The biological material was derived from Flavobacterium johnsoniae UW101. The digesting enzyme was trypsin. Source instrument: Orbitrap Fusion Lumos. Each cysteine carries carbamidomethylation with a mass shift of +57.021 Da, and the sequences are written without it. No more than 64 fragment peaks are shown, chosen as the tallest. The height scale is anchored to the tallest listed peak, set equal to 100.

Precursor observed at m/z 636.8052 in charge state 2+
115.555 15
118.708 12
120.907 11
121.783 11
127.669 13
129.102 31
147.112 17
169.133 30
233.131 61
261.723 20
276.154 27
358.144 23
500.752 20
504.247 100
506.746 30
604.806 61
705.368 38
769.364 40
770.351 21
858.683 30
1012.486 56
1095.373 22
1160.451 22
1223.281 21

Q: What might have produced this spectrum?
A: M(+15.99)INKEHPMEK (0.99)

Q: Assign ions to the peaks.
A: 504.247 = y4, 604.806 = precursor-CH4SO++, 233.131 = a2, 1012.486 = y8, 769.364 = b6, 705.368 = b6-CH4SO, 129.102 = y1-H2O, 506.746 = y8++, 276.154 = y2, 358.144 = b3-NH3, 770.351 = y6, 147.112 = y1

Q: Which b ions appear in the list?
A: b6.

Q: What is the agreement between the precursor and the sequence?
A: Since the calculated m/z is 636.8074, the error works out to -3.4 ppm.

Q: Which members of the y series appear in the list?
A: y1, y2, y4, y6 and y8.

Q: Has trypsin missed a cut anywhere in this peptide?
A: Cleavage did not occur after K4; the total is 1.